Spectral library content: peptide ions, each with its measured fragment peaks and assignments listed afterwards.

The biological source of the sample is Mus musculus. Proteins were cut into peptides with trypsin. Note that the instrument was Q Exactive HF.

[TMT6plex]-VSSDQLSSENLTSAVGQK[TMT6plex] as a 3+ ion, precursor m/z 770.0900
101.072 41 Imm-Q
102.056 73 Imm-E
157.061 47
171.077 93 int TS-H2O
183.113 46
189.087 65 int TS
197.129 44
199.072 80 int SE-H2O
200.140 65 int NL-CO
217.082 107 int SE
226.083 78
228.135 64 int NL
230.171 651 intact tag
242.114 67
244.093 92 int DQ
268.093 36
286.104 66
294.145 51
301.244 57 a1
311.172 45
312.155 44
329.239 141 b1
331.125 88 int SDQ
373.699 90
376.276 513 y1
416.271 69 b2
418.158 58 int SSDQ
430.241 129
447.314 56
458.282 47
464.751 62
473.757 97
487.308 57 y2-NH3
499.263 42
503.302 62 b3
504.336 194 y2
508.267 49
531.241 43
544.331 56 y3-NH3
546.383 45
560.354 53
561.357 999 y3
618.331 619 b4
635.357 108
660.426 408 y4
695.358 131
706.402 35
718.396 80 a5
731.463 180 y5
745.387 52
746.390 938 b5
818.495 249 y6
831.480 105 a6
859.474 416 b6
918.514 40 a7
919.544 194 y7
928.495 94 b7-H2O
929.512 36
946.507 262 b7
1015.528 89 b8-H2O
1033.536 74 b8
1144.569 34 b9-H2O
1162.582 122 b9
1276.623 125 b10
How sure: 0.99

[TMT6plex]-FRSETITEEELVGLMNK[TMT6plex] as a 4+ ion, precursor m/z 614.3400
102.056 163 Imm-E
104.054 119 Imm-M
110.072 56
120.081 67 Imm-F
136.076 62
143.118 64 int GL-CO
169.134 29
171.113 19 int GL
215.139 19 int TI
217.137 26
230.171 347 intact tag
231.098 36 int ET
241.082 40 int EE-H2O
251.069 28
259.093 45 int EE
311.183 20 y3++
375.211 22 b4++
376.276 272 y1
425.736 38 b5++
468.279 41
473.294 81 y2-NH3
482.277 33 b6++
489.318 28
489.361 31
490.320 520 y2
515.304 93
518.805 22
523.796 44 b7-H2O++
532.802 81 b7++
575.312 21
583.326 75
588.319 44 b8-H2O++
597.324 289 b8++
604.335 24 y3-NH3
620.359 19
621.360 327 y3
647.847 151
652.839 28 b9-H2O++
661.345 37
661.844 596 b9++
703.363 19
704.367 29
712.368 247
717.357 80 b10-H2O++
725.865 55
726.366 999 b10++
734.446 37 y4
759.904 24
768.911 39
773.902 26 b11-H2O++
782.908 174 b11++
791.466 143 y5
833.440 28 b5-NH3
837.405 20
860.954 41 b13++
935.551 26 a6
946.520 26 b6-NH3
963.547 38 b6
1020.575 20
1064.592 19 b7
1193.639 40 b8
1322.677 60 b9
1423.727 67 a10
1451.725 98 b10
How sure: 0.99

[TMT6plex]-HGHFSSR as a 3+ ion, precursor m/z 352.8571
101.072 19
102.056 49
110.072 999 Imm-H
112.088 71 Imm-R-NH3
115.087 64
116.071 66
120.081 318 Imm-F
122.072 38
136.076 49
155.082 50
158.093 169 y1-NH3
160.134 51
166.050 19
167.093 142 int GH-CO
170.121 191
173.150 67
175.072 20 int SS
175.119 281 y1
176.160 70
180.077 16
183.077 66
184.118 123 b1++
186.153 17
188.160 32
191.022 39
195.077 19
195.088 56 int GH
207.113 18 int FS-CO
209.032 40
214.680 27
218.176 31
219.179 48
227.114 29
230.171 415 intact tag
235.108 16 int FS
240.099 20
245.125 74 y2-NH3
257.140 31 int HF-CO
258.156 36
262.151 37 y2
267.161 342
281.054 44
281.159 29 b3++
285.135 19 int HF
308.092 35
308.187 18
331.174 35 y3-H2O
331.218 52
332.157 48 y3-NH3
339.235 112 a1
349.183 199 y3
367.230 208 b1
376.276 206
424.251 144 b2
433.298 17
447.315 84
478.241 19 y4-H2O
487.309 53
496.252 241 y4
505.320 97
533.317 33 a3
558.346 19
616.351 40
690.334 38 y6
How sure: 0.99